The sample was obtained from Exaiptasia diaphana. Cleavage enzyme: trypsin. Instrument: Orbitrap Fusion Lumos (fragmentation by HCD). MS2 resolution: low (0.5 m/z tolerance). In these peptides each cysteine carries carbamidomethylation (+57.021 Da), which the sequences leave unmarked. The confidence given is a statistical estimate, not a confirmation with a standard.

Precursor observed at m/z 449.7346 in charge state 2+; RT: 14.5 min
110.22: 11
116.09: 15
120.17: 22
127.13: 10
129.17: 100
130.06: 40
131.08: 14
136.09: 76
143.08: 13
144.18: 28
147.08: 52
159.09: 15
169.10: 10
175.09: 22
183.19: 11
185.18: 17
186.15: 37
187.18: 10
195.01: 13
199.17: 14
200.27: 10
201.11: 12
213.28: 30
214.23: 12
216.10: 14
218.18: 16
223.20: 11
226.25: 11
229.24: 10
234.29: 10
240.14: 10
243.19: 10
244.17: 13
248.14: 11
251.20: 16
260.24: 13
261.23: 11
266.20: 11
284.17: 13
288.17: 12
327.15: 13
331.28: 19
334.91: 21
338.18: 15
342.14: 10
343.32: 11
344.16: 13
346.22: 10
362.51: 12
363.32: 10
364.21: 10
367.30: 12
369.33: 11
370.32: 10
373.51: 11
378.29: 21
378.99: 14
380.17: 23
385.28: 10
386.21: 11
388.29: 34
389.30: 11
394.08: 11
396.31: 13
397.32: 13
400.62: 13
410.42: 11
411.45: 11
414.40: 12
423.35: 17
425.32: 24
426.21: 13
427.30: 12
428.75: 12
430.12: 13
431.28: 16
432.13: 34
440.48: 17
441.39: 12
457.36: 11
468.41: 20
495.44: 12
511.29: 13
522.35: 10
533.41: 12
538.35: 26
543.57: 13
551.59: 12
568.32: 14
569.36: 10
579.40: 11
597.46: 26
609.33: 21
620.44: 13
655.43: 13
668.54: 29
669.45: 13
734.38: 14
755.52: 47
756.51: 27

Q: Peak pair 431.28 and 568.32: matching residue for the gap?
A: Gap 137.04: histidine (H), residue mass 137.06.

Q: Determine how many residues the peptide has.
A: 8 residues in total.

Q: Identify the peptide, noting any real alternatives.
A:
  (ac)-TSAEHLAK, probability 0.99

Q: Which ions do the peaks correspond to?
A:
y1: 147.08
y2: 218.18
y3: 331.28
y4: 468.41
y5: 597.46
y6: 668.54
y7: 755.52
b1: 144.18
b4: 431.28
b5: 568.32
y1-H2O: 129.17
a1: 116.09
immonium H: 110.22
y6 isotope: 669.45
y7 isotope: 756.51